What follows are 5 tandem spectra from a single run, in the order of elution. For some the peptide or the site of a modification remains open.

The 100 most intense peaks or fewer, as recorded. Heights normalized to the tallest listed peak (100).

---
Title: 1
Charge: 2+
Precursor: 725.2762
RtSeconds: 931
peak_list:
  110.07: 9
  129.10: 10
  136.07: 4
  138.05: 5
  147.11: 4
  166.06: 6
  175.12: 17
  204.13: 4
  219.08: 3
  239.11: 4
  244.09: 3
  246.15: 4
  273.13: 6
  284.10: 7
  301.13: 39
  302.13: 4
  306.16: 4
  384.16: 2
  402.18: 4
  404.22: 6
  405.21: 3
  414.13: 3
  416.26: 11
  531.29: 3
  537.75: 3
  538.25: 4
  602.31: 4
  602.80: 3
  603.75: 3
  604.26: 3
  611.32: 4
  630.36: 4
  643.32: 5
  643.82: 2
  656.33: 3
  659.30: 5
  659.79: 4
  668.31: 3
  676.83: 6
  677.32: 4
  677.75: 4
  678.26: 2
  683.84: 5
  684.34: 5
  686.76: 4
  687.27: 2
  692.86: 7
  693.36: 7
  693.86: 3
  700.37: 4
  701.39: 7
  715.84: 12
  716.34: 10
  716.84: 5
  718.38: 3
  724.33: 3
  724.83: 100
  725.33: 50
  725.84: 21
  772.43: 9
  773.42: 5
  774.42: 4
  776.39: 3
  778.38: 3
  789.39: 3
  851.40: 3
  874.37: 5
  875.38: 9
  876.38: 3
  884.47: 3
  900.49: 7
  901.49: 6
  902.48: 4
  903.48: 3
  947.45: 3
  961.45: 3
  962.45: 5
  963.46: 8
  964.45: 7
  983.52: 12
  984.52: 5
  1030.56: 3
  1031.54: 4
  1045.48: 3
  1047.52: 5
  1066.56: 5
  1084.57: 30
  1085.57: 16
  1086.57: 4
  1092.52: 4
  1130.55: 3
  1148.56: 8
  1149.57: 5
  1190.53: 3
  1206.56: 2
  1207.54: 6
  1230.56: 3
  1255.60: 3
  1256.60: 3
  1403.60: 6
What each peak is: nothing assigned
ID: no reliable match

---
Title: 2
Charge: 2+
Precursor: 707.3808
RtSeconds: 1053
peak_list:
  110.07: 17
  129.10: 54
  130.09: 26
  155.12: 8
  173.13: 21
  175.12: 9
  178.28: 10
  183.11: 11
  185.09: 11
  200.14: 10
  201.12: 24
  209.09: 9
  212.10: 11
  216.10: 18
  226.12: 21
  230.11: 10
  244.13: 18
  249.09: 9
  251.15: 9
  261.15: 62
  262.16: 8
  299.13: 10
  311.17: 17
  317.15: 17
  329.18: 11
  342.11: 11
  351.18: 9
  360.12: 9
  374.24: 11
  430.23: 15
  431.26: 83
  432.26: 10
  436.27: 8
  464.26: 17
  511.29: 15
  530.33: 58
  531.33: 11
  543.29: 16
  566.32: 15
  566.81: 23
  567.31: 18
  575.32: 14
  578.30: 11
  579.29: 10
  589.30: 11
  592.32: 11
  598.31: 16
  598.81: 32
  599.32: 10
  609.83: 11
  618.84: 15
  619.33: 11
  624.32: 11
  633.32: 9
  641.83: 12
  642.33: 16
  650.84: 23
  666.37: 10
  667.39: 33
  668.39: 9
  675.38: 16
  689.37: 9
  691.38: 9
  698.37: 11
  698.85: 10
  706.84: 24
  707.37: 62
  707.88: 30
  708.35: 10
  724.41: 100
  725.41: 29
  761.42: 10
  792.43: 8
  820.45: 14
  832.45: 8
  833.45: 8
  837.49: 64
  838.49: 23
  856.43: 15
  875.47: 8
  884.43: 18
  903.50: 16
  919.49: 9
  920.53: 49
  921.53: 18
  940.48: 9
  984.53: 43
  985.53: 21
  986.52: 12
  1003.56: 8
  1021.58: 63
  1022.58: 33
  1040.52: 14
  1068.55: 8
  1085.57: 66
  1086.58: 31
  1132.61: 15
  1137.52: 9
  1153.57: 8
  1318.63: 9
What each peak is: y2 = 261.15 | y3 = 374.24 | y4 = 431.26 | y5 = 530.33 | y6 = 667.39 | y7 = 724.41 | y8 = 837.49 | y9 = 984.53 | y10 = 1085.57 | y10^2 = 543.29 | y12^2 = 650.84 | b2 = 201.12 | b3 = 329.18 | b4 = 430.23 | b8 = 884.43 | b10 = 1040.52 | y1-18 = 129.10 | y1-17 = 130.09 | y2-17 = 244.13 | y9-64 = 920.53 | y10-64 = 1021.58 | y10-17 = 1068.55 | y10-64^2 = 511.29 | y11-18^2 = 598.31 | y11-17^2 = 598.81 | y12-64^2 = 618.84 | y12-18^2 = 641.83 | y12-17^2 = 642.33 | b2-18 = 183.11 | b3-18 = 311.17 | b9-64 = 919.49 | a2 = 173.13 | a8 = 856.43 | precursor-64^2 = 675.38 | int(QT-18) = 212.10 | int(SQ) = 216.10 | int(QT) = 230.11 | int(TM[Oxidation]) = 249.09 | int(SQT-18) = 299.13 | int(SQT) = 317.15 | int(GHVG) = 351.18 | Imm-H = 110.07 | y2+i = 262.16 | y4+i = 432.26 | y5+i = 531.33 | y11-17^2+i = 599.32 | y12-64^2+i = 619.33 | y6+i = 668.39 | y7+i = 725.41 | y9-64+i = 921.53 | y9+i = 985.53 | y10-64+i = 1022.58 | y10+i = 1086.58
ID: LSQTM[Oxidation]LGHVGLNK - 0.99
Modified residues: oxidation on M5; Bonds covered: 11 of 12; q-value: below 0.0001; Protein match: High affinity 3',5'-cyclic-AMP phosphodiesterase 7A (Pde7a, P70453)

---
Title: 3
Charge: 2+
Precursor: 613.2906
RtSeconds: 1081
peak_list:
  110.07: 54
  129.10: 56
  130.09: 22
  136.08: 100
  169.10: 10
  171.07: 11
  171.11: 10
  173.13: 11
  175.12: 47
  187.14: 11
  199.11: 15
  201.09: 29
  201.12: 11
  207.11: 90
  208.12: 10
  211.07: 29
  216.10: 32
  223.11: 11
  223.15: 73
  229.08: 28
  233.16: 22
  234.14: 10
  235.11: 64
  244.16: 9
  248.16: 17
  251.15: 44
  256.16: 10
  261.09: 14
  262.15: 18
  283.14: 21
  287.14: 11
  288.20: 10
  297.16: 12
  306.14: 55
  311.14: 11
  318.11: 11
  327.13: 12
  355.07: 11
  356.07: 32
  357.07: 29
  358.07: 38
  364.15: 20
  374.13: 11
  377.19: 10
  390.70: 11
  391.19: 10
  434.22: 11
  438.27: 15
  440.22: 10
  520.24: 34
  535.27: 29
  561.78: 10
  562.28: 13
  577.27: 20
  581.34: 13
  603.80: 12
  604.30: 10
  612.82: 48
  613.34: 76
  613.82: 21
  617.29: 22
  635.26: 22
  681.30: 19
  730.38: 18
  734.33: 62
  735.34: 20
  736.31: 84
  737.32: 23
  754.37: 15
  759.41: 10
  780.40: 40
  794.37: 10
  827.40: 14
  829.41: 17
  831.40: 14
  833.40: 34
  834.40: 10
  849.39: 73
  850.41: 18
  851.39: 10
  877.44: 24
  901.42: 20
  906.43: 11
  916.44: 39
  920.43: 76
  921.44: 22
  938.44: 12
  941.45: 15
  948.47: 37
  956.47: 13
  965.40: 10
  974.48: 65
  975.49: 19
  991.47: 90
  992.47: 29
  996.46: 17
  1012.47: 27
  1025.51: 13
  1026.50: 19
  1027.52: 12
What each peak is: y1 = 175.12 | y2 = 262.15 | y3 = 391.19 | y4 = 520.24 | y5 = 635.26 | y6 = 736.31 | y7 = 849.39 | y8 = 920.43 | y9 = 991.47 | b2 = 235.11 | b3 = 306.14 | a2 = 207.11 | int(AAL) = 256.16 | Imm-Y = 136.08 | a2+i = 208.12 | y6+i = 737.32 | y8+i = 921.44 | y9+i = 992.47
ID: AYAALTDEESR - 0.99
Modified residues: none; Bonds covered: 9 of 10; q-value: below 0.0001; Protein match: Translocation protein SEC63 homolog (Sec63, Q8VHE0)

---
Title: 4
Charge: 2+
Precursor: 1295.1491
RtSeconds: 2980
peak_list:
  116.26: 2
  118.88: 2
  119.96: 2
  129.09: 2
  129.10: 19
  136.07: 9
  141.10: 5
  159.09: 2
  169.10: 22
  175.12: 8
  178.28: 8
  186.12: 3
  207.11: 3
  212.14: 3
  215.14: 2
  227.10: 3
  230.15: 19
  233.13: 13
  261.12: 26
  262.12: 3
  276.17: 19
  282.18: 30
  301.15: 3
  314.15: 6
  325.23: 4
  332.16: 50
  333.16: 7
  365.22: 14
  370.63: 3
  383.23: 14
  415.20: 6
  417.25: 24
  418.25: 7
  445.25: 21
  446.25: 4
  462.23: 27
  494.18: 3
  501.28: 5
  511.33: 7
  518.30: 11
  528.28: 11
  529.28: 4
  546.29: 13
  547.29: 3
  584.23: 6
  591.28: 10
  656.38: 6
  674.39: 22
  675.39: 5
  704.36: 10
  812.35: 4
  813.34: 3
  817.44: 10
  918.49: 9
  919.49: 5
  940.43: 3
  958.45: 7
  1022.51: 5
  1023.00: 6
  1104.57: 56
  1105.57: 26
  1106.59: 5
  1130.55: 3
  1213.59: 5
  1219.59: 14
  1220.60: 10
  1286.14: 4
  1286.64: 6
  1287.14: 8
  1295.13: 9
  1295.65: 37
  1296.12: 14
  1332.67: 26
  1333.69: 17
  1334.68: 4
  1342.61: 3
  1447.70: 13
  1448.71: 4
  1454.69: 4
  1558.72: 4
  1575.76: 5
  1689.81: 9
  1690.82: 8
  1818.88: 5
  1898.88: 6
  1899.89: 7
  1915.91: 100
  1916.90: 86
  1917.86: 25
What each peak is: y1 = 175.12 | y2 = 276.17 | y4 = 462.23 | y5 = 591.28 | y6 = 704.36 | y7 = 817.44 | y8 = 918.49 | y9 = 1104.57 | y10 = 1219.59 | y11 = 1332.67 | y12 = 1447.70 | y13 = 1575.76 | y14 = 1689.81 | y15 = 1818.88 | y16 = 1915.91 | y16^2 = 958.45 | y17^2 = 1022.51 | y21^2 = 1213.59 | b2 = 261.12 | b3 = 332.16 | b4 = 445.25 | b5 = 546.29 | b6 = 674.39 | y13-17 = 1558.72 | y16-17 = 1898.88 | b3-18 = 314.15 | b5-18 = 528.28 | b6-18 = 656.38 | a2 = 233.13 | a4 = 417.25 | a5 = 518.30 | precursor-18^2 = 1286.14 | int(PA-28) = 141.10 | int(PA) = 169.10 | int(TK-18) = 212.14 | int(LT) = 215.14 | int(PE) = 227.10 | int(TK) = 230.15 | int(PAL) = 282.18 | int(PALT) = 383.23 | int(IDW) = 415.20 | int(PALTK) = 511.33 | int(PENQD) = 584.23 | Imm-Y = 136.07 | Imm-W = 159.09 | b2+i = 262.12 | b3+i = 333.16 | a4+i = 418.25 | b4+i = 446.25 | b5-18+i = 529.28 | b5+i = 547.29 | b6+i = 675.39 | y8+i = 919.49 | y9+i = 1105.57 | y10+i = 1220.60 | precursor-18^2+i = 1286.64 | precursor-18^2+2i = 1287.14 | y12+i = 1448.71 | y14+i = 1690.82 | y16-17+i = 1899.89
ID: YPALTKPENQDIDWTLLEGETR - 0.99
Modified residues: none; Bonds covered: 20 of 21; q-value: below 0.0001; Protein match: Plastin-3 (Pls3, Q99K51)

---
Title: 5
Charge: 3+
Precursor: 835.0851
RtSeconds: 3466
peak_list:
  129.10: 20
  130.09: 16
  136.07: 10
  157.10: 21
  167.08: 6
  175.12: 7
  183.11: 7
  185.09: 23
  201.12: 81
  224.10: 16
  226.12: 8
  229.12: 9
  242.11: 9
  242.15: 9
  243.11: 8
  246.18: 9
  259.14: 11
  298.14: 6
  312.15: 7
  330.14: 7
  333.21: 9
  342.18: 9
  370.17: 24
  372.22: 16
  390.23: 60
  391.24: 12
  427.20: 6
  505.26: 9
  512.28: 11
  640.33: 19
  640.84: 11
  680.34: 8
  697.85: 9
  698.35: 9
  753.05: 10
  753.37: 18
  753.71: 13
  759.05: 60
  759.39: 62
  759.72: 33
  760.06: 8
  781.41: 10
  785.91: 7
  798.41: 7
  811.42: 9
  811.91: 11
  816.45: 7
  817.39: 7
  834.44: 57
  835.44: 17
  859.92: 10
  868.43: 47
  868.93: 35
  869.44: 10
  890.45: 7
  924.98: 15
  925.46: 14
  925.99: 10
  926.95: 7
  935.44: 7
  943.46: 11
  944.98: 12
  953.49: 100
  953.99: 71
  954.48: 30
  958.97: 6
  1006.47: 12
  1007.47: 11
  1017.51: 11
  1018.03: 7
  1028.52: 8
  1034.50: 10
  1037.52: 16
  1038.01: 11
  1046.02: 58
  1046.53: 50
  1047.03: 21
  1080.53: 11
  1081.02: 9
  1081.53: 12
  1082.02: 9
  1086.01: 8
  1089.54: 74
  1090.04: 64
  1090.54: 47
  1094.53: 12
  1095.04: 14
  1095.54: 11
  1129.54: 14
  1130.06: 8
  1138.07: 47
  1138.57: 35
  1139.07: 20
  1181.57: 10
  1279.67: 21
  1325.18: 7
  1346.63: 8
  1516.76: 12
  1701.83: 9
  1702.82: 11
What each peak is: y2 = 246.18 | y3 = 333.21 | y4 = 390.23 | y5 = 505.26 | y7 = 781.41 | y11 = 1279.67 | y11^2 = 640.33 | y12^2 = 697.85 | y17^2 = 924.98 | b2 = 242.15 | b8 = 811.42 | b17^2 = 943.46 | b20^2 = 1086.01 | b21^2 = 1129.54 | y1-18 = 129.10 | y1-17 = 130.09 | y4-18 = 372.22 | Imm-Y = 136.07 | y4+i = 391.24 | y12^2+i = 698.35
ID: QLQPGMGVANLDNLRDYLDGSVK - 0.90
Modified residues: none; Bonds covered: 11 of 22; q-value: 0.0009; Protein match: Large T antigen (L factor type I (LF1), Q04187)

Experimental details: Sample: Mus musculus. Cleaved with trypsin. Instrument: Orbitrap Fusion Lumos (fragmentation by HCD).